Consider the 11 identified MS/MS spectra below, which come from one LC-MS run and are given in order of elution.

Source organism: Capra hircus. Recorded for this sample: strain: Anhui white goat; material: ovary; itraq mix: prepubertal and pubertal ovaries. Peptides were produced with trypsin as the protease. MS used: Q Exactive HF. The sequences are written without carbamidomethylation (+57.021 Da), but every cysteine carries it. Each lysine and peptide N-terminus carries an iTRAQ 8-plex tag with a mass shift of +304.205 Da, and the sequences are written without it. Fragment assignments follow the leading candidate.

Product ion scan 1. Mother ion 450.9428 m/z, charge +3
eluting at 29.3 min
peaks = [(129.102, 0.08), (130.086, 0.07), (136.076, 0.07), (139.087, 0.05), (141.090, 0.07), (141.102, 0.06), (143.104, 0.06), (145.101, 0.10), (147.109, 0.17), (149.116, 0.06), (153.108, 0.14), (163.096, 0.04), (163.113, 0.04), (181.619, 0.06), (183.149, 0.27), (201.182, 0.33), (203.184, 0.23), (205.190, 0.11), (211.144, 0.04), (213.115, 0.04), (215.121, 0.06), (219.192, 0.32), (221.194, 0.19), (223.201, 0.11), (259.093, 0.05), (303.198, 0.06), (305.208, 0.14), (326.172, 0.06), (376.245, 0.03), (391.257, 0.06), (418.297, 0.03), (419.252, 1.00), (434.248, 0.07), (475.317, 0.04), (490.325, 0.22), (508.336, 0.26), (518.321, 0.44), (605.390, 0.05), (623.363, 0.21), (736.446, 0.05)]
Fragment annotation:
- 508.336: y_2+ +GK
- 623.363: y_3+ +D
- 736.446: y_4+ +I
- 419.252: b_1+ +N
- 518.321: b_2+ +V
- 391.257: a_1+
- 490.325: a_2+
- 183.149: int. PI-CO
- 211.144: int. PI
- 326.172: int. PID
- 305.208: cleaved tag
Candidates, best first:
1. NVPIDGK, probability 0.99
Cleavages seen: 5 of 6

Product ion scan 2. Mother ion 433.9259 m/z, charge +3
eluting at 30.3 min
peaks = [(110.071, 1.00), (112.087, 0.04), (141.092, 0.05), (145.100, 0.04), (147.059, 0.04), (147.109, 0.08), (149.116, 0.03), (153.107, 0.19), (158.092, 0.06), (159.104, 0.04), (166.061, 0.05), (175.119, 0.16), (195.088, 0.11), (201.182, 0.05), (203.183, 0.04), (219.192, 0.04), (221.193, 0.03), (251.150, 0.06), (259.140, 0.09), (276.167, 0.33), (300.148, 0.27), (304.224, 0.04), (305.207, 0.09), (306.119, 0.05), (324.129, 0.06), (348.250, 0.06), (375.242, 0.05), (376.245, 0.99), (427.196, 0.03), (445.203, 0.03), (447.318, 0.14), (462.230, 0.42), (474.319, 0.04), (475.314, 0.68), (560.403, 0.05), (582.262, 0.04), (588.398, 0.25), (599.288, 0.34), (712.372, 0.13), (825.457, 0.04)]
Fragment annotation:
- 175.119: y_1+ +R
- 276.167: y_2+ +T
- 462.230: y_4+ +GE
- 599.288: y_5+ +H
- 300.148: y_5++
- 712.372: y_6+ +L
- 825.457: y_7+ +L
- 376.245: b_1+ +A
- 475.314: b_2+ +V
- 588.398: b_3+ +L
- 158.092: y_1-NH3+
- 259.140: y_2-NH3+
- 445.203: y_4-NH3+
- 582.262: y_5-NH3+
- 447.318: a_2+
- 560.403: a_3+
- 195.088: int. HG
- 251.150: int. LH
- 306.119: int. HGE-H2O
- 324.129: int. HGE
- 110.071: immonium H
- 112.087: immonium R-NH3
Candidates, best first:
1. AVLLHGETR, probability 0.99
Cleavages seen: 7 of 8

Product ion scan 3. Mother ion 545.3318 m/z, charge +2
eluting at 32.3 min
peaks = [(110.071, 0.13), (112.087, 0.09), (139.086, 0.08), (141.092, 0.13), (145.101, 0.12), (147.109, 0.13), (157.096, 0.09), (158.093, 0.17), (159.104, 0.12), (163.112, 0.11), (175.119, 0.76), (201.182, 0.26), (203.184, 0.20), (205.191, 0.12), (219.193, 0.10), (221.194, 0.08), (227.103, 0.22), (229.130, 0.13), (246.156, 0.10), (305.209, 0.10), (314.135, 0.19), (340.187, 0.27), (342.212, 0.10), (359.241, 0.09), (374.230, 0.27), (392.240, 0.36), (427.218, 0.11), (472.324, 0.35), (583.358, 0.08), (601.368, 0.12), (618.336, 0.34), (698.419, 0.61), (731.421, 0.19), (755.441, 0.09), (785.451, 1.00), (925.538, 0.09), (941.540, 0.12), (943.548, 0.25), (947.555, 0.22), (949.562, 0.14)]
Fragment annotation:
- 175.119: y_1+ +R
- 246.156: y_2+ +A
- 359.241: y_3+ +L
- 472.324: y_4+ +L
- 601.368: y_5+ +E
- 698.419: y_6+ +P
- 392.240: b_1+ +S
- 618.336: b_3+ +PE
- 731.421: b_4+ +L
- 158.093: y_1-NH3+
- 229.130: y_2-NH3+
- 342.212: y_3-NH3+
- 583.358: y_5-H2O+
- 227.103: int. PE
- 340.187: int. PEL
- 112.087: immonium R-NH3
Candidates, best first:
1. SPELLAR, probability 0.99
Cleavages seen: 6 of 6

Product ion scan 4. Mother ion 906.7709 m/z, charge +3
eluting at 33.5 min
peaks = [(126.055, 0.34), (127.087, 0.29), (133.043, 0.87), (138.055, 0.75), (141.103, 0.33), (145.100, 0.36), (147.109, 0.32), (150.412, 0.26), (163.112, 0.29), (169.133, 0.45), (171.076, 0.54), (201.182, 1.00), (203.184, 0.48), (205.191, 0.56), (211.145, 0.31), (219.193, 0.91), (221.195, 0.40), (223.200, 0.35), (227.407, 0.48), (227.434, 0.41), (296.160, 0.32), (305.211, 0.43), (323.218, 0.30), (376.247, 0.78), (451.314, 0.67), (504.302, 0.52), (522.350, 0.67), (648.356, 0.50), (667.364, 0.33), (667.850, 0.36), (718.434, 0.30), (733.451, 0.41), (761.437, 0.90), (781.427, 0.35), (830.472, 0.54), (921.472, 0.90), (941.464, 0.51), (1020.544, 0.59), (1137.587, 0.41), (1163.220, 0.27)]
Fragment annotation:
- 451.314: y_1+ +K
- 522.350: y_2+ +A
- 781.427: y_5+ +GSD
- 941.464: y_6+ +C
- 1137.587: y_8+ +PV
- 376.247: b_1+ +A
- 504.302: b_2+ +Q
- 648.356: b_4+ +SG
- 761.437: b_5+ +L
- 921.472: b_6+ +C
- 1020.544: b_7+ +V
- 133.043: immonium C(cam)
- 305.211: cleaved tag
Candidates, best first:
1. AQSGLCVCASNEPVCGSDAK, probability 0.99
Cleavages seen: 11 of 19 | Taxon: Capra hircus

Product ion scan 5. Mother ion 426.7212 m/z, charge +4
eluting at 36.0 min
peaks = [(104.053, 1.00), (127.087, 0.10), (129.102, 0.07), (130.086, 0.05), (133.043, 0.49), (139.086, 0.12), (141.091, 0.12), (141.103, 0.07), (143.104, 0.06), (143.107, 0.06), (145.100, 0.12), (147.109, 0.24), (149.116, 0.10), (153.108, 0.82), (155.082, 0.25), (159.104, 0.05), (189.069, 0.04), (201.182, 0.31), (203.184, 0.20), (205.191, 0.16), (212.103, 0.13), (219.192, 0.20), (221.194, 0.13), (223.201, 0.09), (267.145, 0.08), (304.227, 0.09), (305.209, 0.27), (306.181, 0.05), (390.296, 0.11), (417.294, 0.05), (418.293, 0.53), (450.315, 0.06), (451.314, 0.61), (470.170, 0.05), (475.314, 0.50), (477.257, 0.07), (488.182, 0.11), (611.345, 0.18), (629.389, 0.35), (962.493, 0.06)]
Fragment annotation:
- 451.314: y_1+ +K
- 611.345: y_2+ +C
- 306.181: y_2++
- 418.293: b_1+ +L
- 475.314: b_2+ +G
- 629.389: b_4+ +PG
- 962.493: b_7+ +MSD
- 390.296: a_1+
- 127.087: int. GP-CO
- 155.082: int. GP
- 189.069: int. GM
- 212.103: int. GPG
- 104.053: immonium M
- 133.043: immonium C(cam)
- 305.209: cleaved tag
Candidates, best first:
1. LGPGMSDMCK, probability 0.99
Cleavages seen: 6 of 9

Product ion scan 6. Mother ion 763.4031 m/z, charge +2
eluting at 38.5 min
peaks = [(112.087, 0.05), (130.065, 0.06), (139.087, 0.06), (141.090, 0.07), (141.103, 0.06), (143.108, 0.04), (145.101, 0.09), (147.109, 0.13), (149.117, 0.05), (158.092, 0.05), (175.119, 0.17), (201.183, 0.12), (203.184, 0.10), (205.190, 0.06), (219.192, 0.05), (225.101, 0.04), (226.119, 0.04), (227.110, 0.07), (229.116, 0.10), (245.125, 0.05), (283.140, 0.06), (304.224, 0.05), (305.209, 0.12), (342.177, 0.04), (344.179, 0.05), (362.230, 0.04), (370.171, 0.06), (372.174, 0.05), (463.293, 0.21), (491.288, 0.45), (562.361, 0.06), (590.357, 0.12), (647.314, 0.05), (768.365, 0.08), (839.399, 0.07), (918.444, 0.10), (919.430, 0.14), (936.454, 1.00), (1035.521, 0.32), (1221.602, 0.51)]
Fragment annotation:
- 175.119: y_1+ +R
- 768.365: y_8+
- 839.399: y_9+ +A
- 936.454: y_10+ +P
- 1035.521: y_11+ +V
- 491.288: b_1+ +W
- 590.357: b_2+ +V
- 158.092: y_1-NH3+
- 245.125: y_2-NH3+
- 918.444: y_10-H2O+
- 919.430: y_10-NH3+
- 463.293: a_1+
- 562.361: a_2+
- 226.119: int. PAG
- 283.140: int. PAGG
- 370.171: int. PAGGS
- 112.087: immonium R-NH3
Candidates, best first:
1. WVPAGGSTGFSR, probability 0.90
Cleavages seen: 5 of 11

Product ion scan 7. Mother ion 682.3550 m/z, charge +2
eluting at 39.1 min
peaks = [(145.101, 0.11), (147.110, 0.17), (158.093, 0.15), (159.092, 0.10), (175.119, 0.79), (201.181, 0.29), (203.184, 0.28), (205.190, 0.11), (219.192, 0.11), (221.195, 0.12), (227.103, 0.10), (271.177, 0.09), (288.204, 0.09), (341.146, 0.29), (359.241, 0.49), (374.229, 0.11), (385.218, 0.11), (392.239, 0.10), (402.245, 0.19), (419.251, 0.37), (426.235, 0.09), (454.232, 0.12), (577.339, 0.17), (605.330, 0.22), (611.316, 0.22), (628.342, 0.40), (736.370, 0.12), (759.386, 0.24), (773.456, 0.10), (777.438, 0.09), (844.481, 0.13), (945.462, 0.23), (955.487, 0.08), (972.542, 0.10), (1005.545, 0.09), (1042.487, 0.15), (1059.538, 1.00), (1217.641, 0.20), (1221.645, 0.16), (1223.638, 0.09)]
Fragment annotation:
- 175.119: y_1+ +R
- 288.204: y_2+ +I
- 402.245: y_3+ +N
- 628.342: y_5+ +PE
- 759.386: y_6+ +M
- 945.462: y_7+ +W
- 419.251: b_1+ +N
- 605.330: b_2+ +W
- 736.370: b_3+ +M
- 158.093: y_1-NH3+
- 271.177: y_2-NH3+
- 385.218: y_3-NH3+
- 611.316: y_5-NH3+
- 577.339: a_2+
- 227.103: int. PE
- 341.146: int. PEN
- 454.232: int. PENI
- 159.092: immonium W
Candidates, best first:
1. NWMPENIR, probability 0.99
Cleavages seen: 6 of 7
Another precursor seems to contribute: SQASVLDAIR, 2+, precursor 682.39. Ions: y_3+ 359.241, y_7+ 773.456, b_5+ 777.438, y_9+ 972.542, b_7+ 1005.545

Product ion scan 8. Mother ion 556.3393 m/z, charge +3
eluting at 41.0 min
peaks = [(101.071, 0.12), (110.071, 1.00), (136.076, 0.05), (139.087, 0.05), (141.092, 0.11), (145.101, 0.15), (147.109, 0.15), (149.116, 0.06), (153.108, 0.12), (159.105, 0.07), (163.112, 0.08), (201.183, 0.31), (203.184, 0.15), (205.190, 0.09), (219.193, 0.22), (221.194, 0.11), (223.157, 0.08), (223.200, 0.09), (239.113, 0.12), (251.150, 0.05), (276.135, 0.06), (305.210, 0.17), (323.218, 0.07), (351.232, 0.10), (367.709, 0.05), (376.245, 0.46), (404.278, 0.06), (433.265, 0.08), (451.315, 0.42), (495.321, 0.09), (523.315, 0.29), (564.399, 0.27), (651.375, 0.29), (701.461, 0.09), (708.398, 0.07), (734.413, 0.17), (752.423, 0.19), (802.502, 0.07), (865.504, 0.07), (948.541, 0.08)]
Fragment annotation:
- 451.315: y_1+ +K
- 564.399: y_2+ +L
- 701.461: y_3+ +H
- 351.232: y_3++
- 802.502: y_4+ +T
- 376.245: b_1+ +A
- 523.315: b_2+ +F
- 651.375: b_3+ +Q
- 752.423: b_4+ +T
- 865.504: b_5+ +I
- 734.413: b_4-H2O+
- 948.541: b_6-H2O+
- 495.321: a_2+
- 239.113: int. TH
- 251.150: int. HL
- 276.135: int. FQ
- 101.071: immonium Q
- 110.071: immonium H
- 305.210: cleaved tag
Candidates, best first:
1. AFQTITHLK, probability 0.99
Cleavages seen: 8 of 8 | Taxon: Capra hircus

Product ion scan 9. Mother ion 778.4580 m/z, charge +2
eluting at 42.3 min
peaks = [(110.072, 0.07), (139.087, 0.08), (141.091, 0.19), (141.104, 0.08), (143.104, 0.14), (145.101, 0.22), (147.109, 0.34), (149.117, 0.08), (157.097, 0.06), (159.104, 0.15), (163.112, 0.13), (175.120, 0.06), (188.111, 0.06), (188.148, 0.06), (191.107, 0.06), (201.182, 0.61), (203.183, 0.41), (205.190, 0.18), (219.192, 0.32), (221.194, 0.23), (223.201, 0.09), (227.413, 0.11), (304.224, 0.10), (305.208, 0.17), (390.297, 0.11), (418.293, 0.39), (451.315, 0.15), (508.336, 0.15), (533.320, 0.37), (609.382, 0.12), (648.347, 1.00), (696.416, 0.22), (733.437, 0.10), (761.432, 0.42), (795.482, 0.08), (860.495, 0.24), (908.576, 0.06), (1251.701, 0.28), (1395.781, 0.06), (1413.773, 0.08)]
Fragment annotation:
- 451.315: y_1+ +K
- 508.336: y_2+ +G
- 609.382: y_3+ +T
- 696.416: y_4+ +S
- 795.482: y_5+ +V
- 418.293: b_1+ +L
- 533.320: b_2+ +D
- 648.347: b_3+ +D
- 761.432: b_4+ +L
- 860.495: b_5+ +V
- 390.297: a_1+
- 733.437: a_4+
- 305.208: cleaved tag
Candidates, best first:
1. LDDLVSTGK, probability 0.99
Cleavages seen: 8 of 8

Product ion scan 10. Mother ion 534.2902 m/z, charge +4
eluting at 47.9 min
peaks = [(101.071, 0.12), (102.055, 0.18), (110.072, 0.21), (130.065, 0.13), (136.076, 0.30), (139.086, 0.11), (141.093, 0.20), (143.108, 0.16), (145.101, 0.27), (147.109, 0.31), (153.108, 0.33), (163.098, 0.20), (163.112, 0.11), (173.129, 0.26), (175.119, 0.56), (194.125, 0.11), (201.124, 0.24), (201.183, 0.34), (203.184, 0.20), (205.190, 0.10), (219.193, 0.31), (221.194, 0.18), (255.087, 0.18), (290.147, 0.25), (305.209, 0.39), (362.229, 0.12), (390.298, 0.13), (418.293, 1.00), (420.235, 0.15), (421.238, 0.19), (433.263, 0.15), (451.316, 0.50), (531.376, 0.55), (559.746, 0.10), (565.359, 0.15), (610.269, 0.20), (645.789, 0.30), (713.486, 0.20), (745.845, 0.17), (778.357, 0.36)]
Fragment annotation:
- 175.119: y_1+ +R
- 290.147: y_2+ +D
- 559.746: y_10++
- 610.269: y_11++ +T
- 645.789: y_12++ +A
- 745.845: y_14++ +SL
- 418.293: b_1+ +I
- 531.376: b_2+ +L
- 713.486: b_4-H2O+
- 390.298: a_1+
- 102.055: immonium E
Candidates, best first:
1. ILISLATGNREEGGEDR, probability 0.99
Cleavages seen: 8 of 16

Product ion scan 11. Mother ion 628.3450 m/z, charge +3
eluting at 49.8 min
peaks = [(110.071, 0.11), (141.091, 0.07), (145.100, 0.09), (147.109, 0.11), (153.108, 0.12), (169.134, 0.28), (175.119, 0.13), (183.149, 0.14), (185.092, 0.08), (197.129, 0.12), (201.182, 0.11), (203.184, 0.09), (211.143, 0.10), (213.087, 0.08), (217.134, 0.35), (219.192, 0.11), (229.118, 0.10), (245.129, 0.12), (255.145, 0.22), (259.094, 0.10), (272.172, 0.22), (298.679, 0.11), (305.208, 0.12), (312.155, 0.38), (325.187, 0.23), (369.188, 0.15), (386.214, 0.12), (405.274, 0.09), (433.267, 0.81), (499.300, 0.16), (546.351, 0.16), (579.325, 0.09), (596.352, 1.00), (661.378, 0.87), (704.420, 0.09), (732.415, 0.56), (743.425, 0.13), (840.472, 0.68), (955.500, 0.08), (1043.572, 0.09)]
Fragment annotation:
- 175.119: y_1+ +R
- 272.172: y_2+ +P
- 386.214: y_3+ +N
- 499.300: y_4+ +L
- 596.352: y_5+ +P
- 298.679: y_5++
- 743.425: y_6+ +F
- 840.472: y_7+ +P
- 955.500: y_8+ +D
- 433.267: b_1+ +Q
- 546.351: b_2+ +I
- 661.378: b_3+ +D
- 732.415: b_4+ +A
- 1043.572: b_7+ +PVD
- 255.145: y_2-NH3+
- 369.188: y_3-NH3+
- 579.325: y_5-NH3+
- 405.274: a_1+
- 704.420: a_4+
- 169.134: int. PV-CO
- 183.149: int. PL-CO
- 185.092: int. DP-CO
- 197.129: int. PV
- 211.143: int. PL
- 213.087: int. DP
- 217.134: int. PF-CO
- 229.118: int. ID
- 245.129: int. PF
- 312.155: int. PVD
- 325.187: int. PLN
Candidates, best first:
1. QIDAPVDPFPLNPR, probability 0.99
Cleavages seen: 12 of 13 | Taxon: Capra hircus